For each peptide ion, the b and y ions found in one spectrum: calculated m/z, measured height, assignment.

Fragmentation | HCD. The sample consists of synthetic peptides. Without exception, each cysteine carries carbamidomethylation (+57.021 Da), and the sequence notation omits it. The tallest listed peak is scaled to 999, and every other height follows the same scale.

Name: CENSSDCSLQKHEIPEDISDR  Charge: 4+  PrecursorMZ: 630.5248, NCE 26
416.196 (int. 999) "y_7++"
831.384 (int. 561) "y_7"
525.877 (int. 349) "b_13+++"
788.312 (int. 346) "b_13++"
844.854 (int. 322) "b_14++"
744.006 (int. 273) "y_19+++"
563.572 (int. 248) "b_14+++"
605.289 (int. 163) "y_5"
290.081 (int. 162) "b_2"
971.452 (int. 140) "y_16++"
734.332 (int. 101) "y_6"
175.119 (int. 94) "y_1"
377.178 (int. 94) "y_3"
490.262 (int. 88) "y_4"
472.738 (int. 71) "y_8++"
733.865 (int. 59) "y_12++"
609.628 (int. 56) "y_15+++"
913.939 (int. 54) "y_15++"
638.937 (int. 48) "b_16+++"
705.992 (int. 47) "y_18+++"
944.468 (int. 44) "y_8"

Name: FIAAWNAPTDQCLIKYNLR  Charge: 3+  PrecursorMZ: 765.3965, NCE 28
760.898 (int. 999) "y_12++"
853.438 (int. 578) "y_14++"
796.417 (int. 536) "y_13++"
1017.515 (int. 476) "y_17++"
946.972 (int. 437) "b_16++"
946.478 (int. 410) "y_15++"
332.197 (int. 384) "b_3"
261.160 (int. 371) "b_2"
981.996 (int. 215) "y_16++"
403.234 (int. 157) "b_4"
693.404 (int. 131) "y_5"
565.309 (int. 90) "y_4"
1520.789 (int. 88) "y_12"
175.119 (int. 86) "y_1"
703.356 (int. 62) "b_6"
712.372 (int. 60) "y_11++"
604.334 (int. 58) "y_9++"
589.313 (int. 56) "b_5"
402.246 (int. 53) "y_3"
806.488 (int. 47) "y_6"
1207.662 (int. 47) "y_9"
288.203 (int. 37) "y_2"
972.494 (int. 34) "b_9"

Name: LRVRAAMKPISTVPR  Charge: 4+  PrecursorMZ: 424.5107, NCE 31
559.320 (int. 999) "y_5"
463.789 (int. 936) "b_8++"
341.880 (int. 354) "b_9+++"
472.288 (int. 315) "y_4"
272.172 (int. 268) "y_2"
371.240 (int. 180) "y_3"
379.574 (int. 120) "b_10+++"
399.742 (int. 114) "b_7++"
175.119 (int. 97) "y_1"
672.404 (int. 96) "y_6"
568.858 (int. 71) "b_10++"
385.232 (int. 49) "y_7++"
512.316 (int. 42) "b_9++"
408.585 (int. 39) "b_11+++"
769.457 (int. 31) "y_7"
662.898 (int. 30) "b_12++"
263.185 (int. 25) "b_4++"
442.268 (int. 22) "b_12+++"
612.374 (int. 16) "b_11++"
334.222 (int. 15) "b_6++"
186.124 (int. 15) "y_3++"
514.800 (int. 11) "y_9++"
475.950 (int. 10) "y_13+++"
270.192 (int. 8) "b_2"
136.589 (int. 8) "y_2++"

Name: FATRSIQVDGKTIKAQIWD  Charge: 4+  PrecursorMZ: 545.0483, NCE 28
134.045 (int. 999) "y_1"
653.693 (int. 859) "y_17+++"
677.372 (int. 851) "y_18+++"
620.011 (int. 539) "y_16+++"
620.023 (int. 539) "b_17+++"
320.124 (int. 519) "y_2"
676.378 (int. 385) "b_6"
402.722 (int. 357) "b_7++"
219.113 (int. 336) "b_2"
687.375 (int. 305) "y_12++"
538.966 (int. 231) "y_14+++"
804.436 (int. 211) "b_7"
580.327 (int. 209) "y_10++"
682.049 (int. 184) "b_18+++"
509.769 (int. 160) "b_9++"
637.841 (int. 146) "y_11++"
709.394 (int. 141) "b_13++"
452.256 (int. 134) "b_8++"
873.483 (int. 131) "y_7"
751.404 (int. 129) "y_13++"
582.328 (int. 126) "b_16+++"
487.769 (int. 114) "y_8++"
773.441 (int. 106) "b_14++"
652.852 (int. 95) "b_12++"
974.531 (int. 91) "y_8"
1018.532 (int. 88) "b_9"
760.399 (int. 84) "y_6"
872.989 (int. 83) "b_16++"
563.294 (int. 82) "b_5"
476.262 (int. 73) "b_4"
433.208 (int. 66) "y_3"
501.272 (int. 64) "y_13+++"
338.692 (int. 61) "b_6++"
282.150 (int. 36) "b_5++"

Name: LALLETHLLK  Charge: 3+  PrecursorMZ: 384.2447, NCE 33
740.430 (int. 999) "y_6"
853.514 (int. 890) "y_7"
185.128 (int. 819) "b_2"
611.388 (int. 554) "y_5"
147.113 (int. 296) "y_1"
427.261 (int. 258) "y_7++"
373.281 (int. 243) "y_3"
510.340 (int. 225) "y_4"
260.197 (int. 154) "y_2"
298.213 (int. 67) "b_3"
483.803 (int. 56) "y_8++"
306.197 (int. 53) "y_5++"
778.446 (int. 44) "b_7"
370.719 (int. 35) "y_6++"

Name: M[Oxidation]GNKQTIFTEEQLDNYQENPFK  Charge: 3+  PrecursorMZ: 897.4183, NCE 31
391.234 (int. 999) "y_3"
1154.511 (int. 967) "y_9"
789.392 (int. 739) "b_7"
1267.595 (int. 509) "y_10"
505.277 (int. 427) "y_4"
762.378 (int. 407) "y_6"
1039.484 (int. 400) "y_8"
634.320 (int. 388) "y_5"
936.461 (int. 386) "b_8"
925.441 (int. 308) "y_7"
676.308 (int. 292) "b_6"
575.261 (int. 276) "b_5"
147.113 (int. 244) "y_1"
648.300 (int. 206) "b_11++"
1295.594 (int. 173) "b_11"
519.258 (int. 170) "b_9++"
1037.508 (int. 168) "b_9"
294.181 (int. 152) "y_2"
1166.551 (int. 142) "b_10"
1524.697 (int. 135) "y_12"
1395.654 (int. 120) "y_11"
712.330 (int. 106) "b_12++"
447.202 (int. 101) "b_4"
205.064 (int. 95) "b_2"
468.734 (int. 79) "b_8++"
1423.652 (int. 69) "b_12"
338.658 (int. 65) "b_6++"
583.779 (int. 61) "b_10++"
319.107 (int. 58) "b_3"
826.385 (int. 57) "b_14++"
395.200 (int. 38) "b_7++"
964.938 (int. 32) "b_16++"

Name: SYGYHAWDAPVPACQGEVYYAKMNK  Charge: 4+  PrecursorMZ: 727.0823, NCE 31
829.887 (int. 999) "y_14++"
1051.427 (int. 435) "b_9"
553.594 (int. 381) "y_14+++"
574.743 (int. 171) "b_10++"
745.842 (int. 146) "y_12++"
917.455 (int. 123) "y_7"
980.390 (int. 122) "b_8"
754.392 (int. 115) "y_6"
591.328 (int. 102) "y_5"
679.283 (int. 101) "b_6"
392.196 (int. 98) "y_3"
1247.548 (int. 96) "b_11"
781.361 (int. 90) "y_13++"
261.156 (int. 82) "y_2"
520.291 (int. 68) "y_4"
1202.587 (int. 63) "y_10"
526.217 (int. 60) "b_9++"
147.113 (int. 58) "y_1"
927.948 (int. 55) "y_16++"
879.421 (int. 53) "y_15++"
1016.523 (int. 49) "y_8"
251.103 (int. 47) "b_2"
812.381 (int. 45) "y_21+++"
459.231 (int. 40) "y_7++"
608.246 (int. 37) "b_5"
865.363 (int. 34) "b_7"
1330.646 (int. 29) "y_11"
708.323 (int. 28) "b_13++"
624.278 (int. 22) "b_11++"
882.391 (int. 20) "b_23+++"
1145.566 (int. 17) "y_9"
377.699 (int. 15) "y_6++"
1490.677 (int. 15) "y_12"
665.827 (int. 15) "y_11++"
490.698 (int. 15) "b_8++"
601.797 (int. 15) "y_10++"
508.765 (int. 10) "y_8++"
308.124 (int. 10) "b_3"
618.967 (int. 10) "y_16+++"
252.135 (int. 9) "y_6+++"

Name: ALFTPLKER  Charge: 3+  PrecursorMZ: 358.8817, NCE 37
642.393 (int. 999) "y_5"
545.341 (int. 653) "y_4"
432.257 (int. 548) "y_3"
321.700 (int. 393) "y_5++"
175.119 (int. 351) "y_1"
304.162 (int. 126) "y_2"
743.441 (int. 86) "y_6"
372.224 (int. 66) "y_6++"
185.128 (int. 55) "b_2"
890.509 (int. 29) "y_7"
273.174 (int. 16) "y_4++"

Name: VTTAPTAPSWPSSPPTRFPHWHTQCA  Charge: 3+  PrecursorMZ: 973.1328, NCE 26
1273.095 (int. 999) "y_22++"
1138.526 (int. 936) "y_19++"
953.444 (int. 394) "y_16++"
1174.045 (int. 187) "y_20++"
616.251 (int. 150) "y_5"
201.123 (int. 140) "b_2"
373.208 (int. 125) "b_4"
1224.569 (int. 104) "y_21++"
302.171 (int. 93) "b_3"
802.330 (int. 78) "y_6"
1359.138 (int. 70) "y_24++"
1308.614 (int. 70) "y_23++"
817.886 (int. 64) "y_13++"
1634.765 (int. 60) "y_13"
1046.484 (int. 52) "y_17++"
1090.000 (int. 46) "y_18++"
1905.881 (int. 45) "y_16"
1036.442 (int. 42) "y_8"
642.346 (int. 42) "b_7"
1183.510 (int. 23) "y_9"
479.192 (int. 22) "y_4"
571.309 (int. 18) "b_6"
250.086 (int. 16) "y_2"

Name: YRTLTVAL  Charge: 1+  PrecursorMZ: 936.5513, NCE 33
320.172 (int. 999) "b_2"
805.457 (int. 948) "b_7"
734.420 (int. 626) "b_6"
421.219 (int. 507) "b_3"
534.303 (int. 440) "b_4"
635.351 (int. 414) "b_5"
203.139 (int. 193) "y_2"
773.488 (int. 184) "y_7"

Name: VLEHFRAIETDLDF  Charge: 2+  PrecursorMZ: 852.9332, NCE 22
770.394 (int. 999) "b_13++"
656.338 (int. 450) "b_11++"
712.880 (int. 364) "b_12++"
966.552 (int. 116) "b_8"
1095.595 (int. 73) "b_9"
281.113 (int. 72) "y_2"
682.336 (int. 67) "y_11++"
746.857 (int. 55) "y_12++"
610.272 (int. 54) "y_5"
739.314 (int. 54) "y_6"
598.825 (int. 54) "b_10++"
1311.669 (int. 51) "b_11"
479.261 (int. 45) "b_4"
1226.605 (int. 39) "y_10"
782.431 (int. 32) "b_6"
626.330 (int. 31) "b_5"
1196.642 (int. 31) "b_10"
1079.537 (int. 30) "y_9"
394.197 (int. 30) "y_3"
548.301 (int. 27) "b_9++"
1424.753 (int. 25) "b_12"
803.399 (int. 22) "y_13++"
166.086 (int. 20) "y_1"
509.224 (int. 20) "y_4"
1492.707 (int. 18) "y_12"
1363.664 (int. 14) "y_11"
342.202 (int. 10) "b_3"
1539.780 (int. 9) "b_13"
923.436 (int. 8) "y_8"

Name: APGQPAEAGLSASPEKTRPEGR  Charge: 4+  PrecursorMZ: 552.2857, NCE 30
657.842 (int. 999) "y_12++"
618.322 (int. 632) "y_18+++"
535.291 (int. 539) "y_9++"
614.326 (int. 468) "y_11++"
614.337 (int. 468) "y_5"
578.807 (int. 379) "y_10++"
779.368 (int. 300) "b_9"
742.894 (int. 227) "y_14++"
438.897 (int. 225) "y_12+++"
354.177 (int. 217) "b_4"
651.310 (int. 130) "b_7"
714.384 (int. 109) "y_13++"
169.097 (int. 102) "b_2"
357.196 (int. 100) "y_9+++"
778.413 (int. 93) "y_15++"
386.207 (int. 86) "y_10+++"
495.599 (int. 79) "y_14+++"
476.592 (int. 78) "y_13+++"
842.934 (int. 73) "y_16++"
892.452 (int. 69) "b_10"
926.979 (int. 61) "y_18++"
878.453 (int. 52) "y_17++"
522.267 (int. 47) "b_6"
232.140 (int. 46) "y_2"
226.119 (int. 44) "b_3"
519.278 (int. 43) "y_15+++"
451.230 (int. 36) "b_5"
722.347 (int. 35) "b_8"
680.015 (int. 34) "y_20+++"
409.886 (int. 34) "y_11+++"
715.385 (int. 32) "y_6"
422.243 (int. 27) "y_7++"
562.292 (int. 25) "y_16+++"
712.366 (int. 25) "y_21+++"
486.765 (int. 20) "y_8++"
585.971 (int. 19) "y_17+++"
458.236 (int. 18) "y_4"
175.119 (int. 13) "y_1"
358.196 (int. 10) "y_6++"
1050.521 (int. 8) "b_12"

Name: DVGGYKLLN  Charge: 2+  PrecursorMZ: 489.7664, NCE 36
133.061 (int. 999) "y_1"
215.103 (int. 752) "b_2"
764.430 (int. 375) "y_7"
487.324 (int. 299) "y_4"
733.388 (int. 274) "b_7"
329.146 (int. 139) "b_4"
246.145 (int. 138) "y_2"
272.124 (int. 125) "b_3"
492.209 (int. 97) "b_5"
650.387 (int. 86) "y_5"
620.304 (int. 67) "b_6"
846.472 (int. 54) "b_8"
707.409 (int. 50) "y_6"